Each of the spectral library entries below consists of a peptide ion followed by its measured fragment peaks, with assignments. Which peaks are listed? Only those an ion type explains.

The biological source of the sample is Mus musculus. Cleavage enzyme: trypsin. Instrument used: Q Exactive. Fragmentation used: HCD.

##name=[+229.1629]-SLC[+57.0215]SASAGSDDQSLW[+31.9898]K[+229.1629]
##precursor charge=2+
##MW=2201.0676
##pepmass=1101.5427
# Product m/z,Relative intensity [%],label
230.1704,100,intact tag
289.2077,9,a1
317.2025,38,b1
376.2760,31,y1
402.2908,12,a2
430.2866,20,b2
562.3218,9,a3
577.3185,25,y2-NH3
590.3185,20,b3
594.3444,16,y2
649.3530,9,a4
677.3489,21,b4
707.4250,8,y3
720.3894,8,a5
748.3867,14,b5
794.4611,11,y4
835.4188,14,b6
888.4393,4,b7-H2O
904.5145,3,y5-H2O
905.4973,8,y5-NH3
906.4571,7,b7
922.5247,15,y5
963.4818,3,b8
1037.5463,9,y6
1280.5638,7,b11
1296.6232,4,y9
END
Conf.: 90%

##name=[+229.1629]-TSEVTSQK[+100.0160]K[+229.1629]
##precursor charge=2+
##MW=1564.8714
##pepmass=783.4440
# Product m/z,Relative intensity [%],label
230.1705,100,intact tag
303.2232,6,a1
331.2185,14,b1
376.2762,37,y1
418.2503,9,b2
519.2983,7,a3
547.2936,31,b3
604.3868,7,y2
618.3679,4,a4
646.3583,14,b4
715.4267,3,y3-NH3
729.3959,3,b5-H2O
732.4467,3,y3
747.4086,7,b5
774.4384,4,precursor-H2O 2+
819.4772,7,y4
834.4438,4,b6
920.5201,7,y5
962.5025,5,b7
1019.5989,4,y6
1235.6779,5,y8
END
Conf.: 90%

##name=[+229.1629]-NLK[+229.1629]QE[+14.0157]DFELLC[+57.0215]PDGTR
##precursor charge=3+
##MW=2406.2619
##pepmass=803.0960
# Product m/z,Relative intensity [%],label
112.0874,5,R-NH3 immonium
120.0812,6,F immonium
133.0434,5,C(cam) immonium
157.1086,3,y1-H2O
158.0927,14,y1-NH3
159.0766,2,internal-GT
175.1193,35,y1
213.0875,4,internal-PD
230.1706,63,intact tag
270.1087,3,internal-PDG
277.1184,2,internal-FE
315.1780,5,y3-H2O
316.1623,5,y3-NH3
316.2186,7,a1
333.1885,100,y3
344.2138,24,b1
371.1572,2,internal-PDGT
373.1182,5,internal-C[+57.0215]PD
407.7818,11,b3 2+
429.3030,7,a2
431.1899,2,y4-NH3
448.2160,2,y4
457.2977,9,b2
471.8112,15,b4 2+
528.2414,4,y5-NH3
543.3397,6,b5 2+
545.2684,12,y5
592.3421,4,b6-NH3 2+
600.8541,72,b6 2+
674.3867,8,b7 2+
674.8893,9,b7 2+ isotope
705.3002,8,y6
730.3973,3,b8-NH3 2+
738.9094,38,b8 2+
744.4081,2,internal-K[+229.1629]QE[+14.0157]D
795.4525,13,b9 2+
795.9531,17,b9 2+ isotope
814.5566,2,b3
818.3837,7,y7
851.9921,6,b10 2+
931.4674,7,y8
971.5278,2,b12-H2O 2+
1060.5090,2,y9
1200.6976,3,b6
1207.5754,9,y10
1208.5811,10,y10 isotope
1322.6038,2,y11
END
Conf.: 90%

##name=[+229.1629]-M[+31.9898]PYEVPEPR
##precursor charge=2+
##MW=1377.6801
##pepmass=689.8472
# Product m/z,Relative intensity [%],label
102.0555,1,E immonium
112.0875,5,R-NH3 immonium
136.0760,6,Y immonium
157.1085,3,y1-H2O
158.0927,13,y1-NH3
175.1193,44,y1
199.1083,3,internal-PE-CO
227.1033,4,internal-PE
230.1706,54,intact tag
233.1290,5,internal-PY-CO
254.1615,6,y2-H2O
255.1455,25,y2-NH3
261.1236,5,internal-PY
272.1720,100,y2
293.1133,2,internal-YE
365.2058,13,a1
390.1665,8,internal-PYE
393.2010,37,b1
481.2415,3,y4-NH3
489.2357,4,internal-PYEV
490.2528,2,b2
498.2680,5,y4
597.3367,12,y5
625.3214,5,a3
653.3160,7,b3
754.3655,9,a4
782.3599,36,b4
853.4323,2,a5
881.4290,14,b5
986.4958,10,y8
1079.5322,2,a7
1107.5267,5,b7
END
Conf.: 90%

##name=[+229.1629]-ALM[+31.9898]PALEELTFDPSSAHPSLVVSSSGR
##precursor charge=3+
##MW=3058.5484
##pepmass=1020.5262
# Product m/z,Relative intensity [%],label
102.0556,4,E immonium
110.0718,45,H immonium
112.0874,3,R-NH3 immonium
120.0812,10,F immonium
157.0974,4,internal-PS-CO
158.0926,7,y1-NH3
167.0818,7,internal-PS-H2O
169.0973,4,internal-PA
175.1193,6,y1
181.1086,3,internal-AH-CO
185.0925,8,internal-PS
197.1289,2,internal-LT-H2O
209.1034,5,internal-AH
213.0873,2,internal-DP
215.1146,2,y2-NH3
215.1394,6,internal-LT
221.1285,4,internal-TF-CO
225.1238,3,internal-LE-H2O
230.1705,19,intact tag
232.1407,2,y2
235.1192,15,internal-HP
241.0822,6,internal-EE-H2O
243.1342,8,internal-LE
249.1238,3,internal-TF
254.1137,8,internal-PSS-H2O
259.0927,7,internal-EE
272.1246,3,internal-PSS
273.2125,9,a1
278.1254,3,internal-SAH-H2O
280.1659,5,internal-PSL-H2O
282.1813,2,internal-PAL
296.1362,2,internal-SAH
298.1764,6,internal-PSL
301.2078,15,b1
343.1617,3,internal-PSSA
364.1508,3,internal-TFD
372.1763,3,internal-LEE
373.2103,6,internal-VVSS
386.2970,5,a2
397.2455,6,internal-PSLV
406.2052,4,y4
411.2243,5,internal-PALE
414.2918,19,b2
480.2206,13,internal-PSSAH
493.2376,10,y5
494.7747,4,y10 2+
554.2998,6,y11-H2O 2+
563.3038,2,y11 2+
577.3224,46,b3
592.3058,12,y6
674.3729,2,b4
691.3762,6,y7
717.4183,7,a5
734.3834,4,y15 2+
745.4122,39,b5
804.4581,5,y8
830.5029,4,a6
858.4968,20,b6
873.4800,4,y9-H2O
891.4897,9,y9
959.5422,2,a7
970.5328,10,y10-H2O
987.5395,17,b7
988.5435,100,y10
1088.5850,2,a8
1116.5839,14,b8
1125.6021,7,y11
1196.6409,3,y12
1229.6665,5,b9
1283.6720,3,y13
1312.7012,3,b10-H2O
1330.7135,2,b10
1467.7588,11,y15
1592.8125,4,b12
1593.8145,6,b12 isotope
END
Conf.: 90%

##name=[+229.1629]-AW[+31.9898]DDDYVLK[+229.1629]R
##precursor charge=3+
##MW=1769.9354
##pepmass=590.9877
# Product m/z,Relative intensity [%],label
112.0874,6,R-NH3 immonium
136.0759,53,Y immonium
157.1085,3,y1-H2O
158.0926,6,y1-NH3
175.1192,58,y1
230.1705,100,intact tag
235.1443,15,internal-YV-CO
251.1028,7,internal-DY-CO
263.1392,6,internal-YV
273.2128,10,a1
279.0979,4,internal-DY
301.2076,9,b1
314.7208,1,y3-NH3 2+
323.2345,3,y3 2+
372.7679,4,y4 2+
445.7892,1,y5-NH3 2+
454.3004,83,y5 2+
471.3496,6,internal-LK[+229.1629]
503.3008,1,y6-NH3 2+
511.8142,22,y6 2+
515.3513,11,y2-NH3
519.2767,6,b2
532.3807,3,y2
569.3280,12,y7 2+
570.4185,1,internal-VLK[+229.1629]
628.4346,16,y3-NH3
634.3033,22,b3
645.4620,3,y3
727.3617,5,y9-NH3 2+
727.5001,6,y4-NH3
727.8632,8,y9-NH3 2+ isotope
744.5341,1,y4
749.3303,23,b4
846.3435,2,b5-H2O
864.3585,64,b5
999.4235,4,a6
1027.4230,15,b6
1126.4949,5,b7
END
Conf.: 90%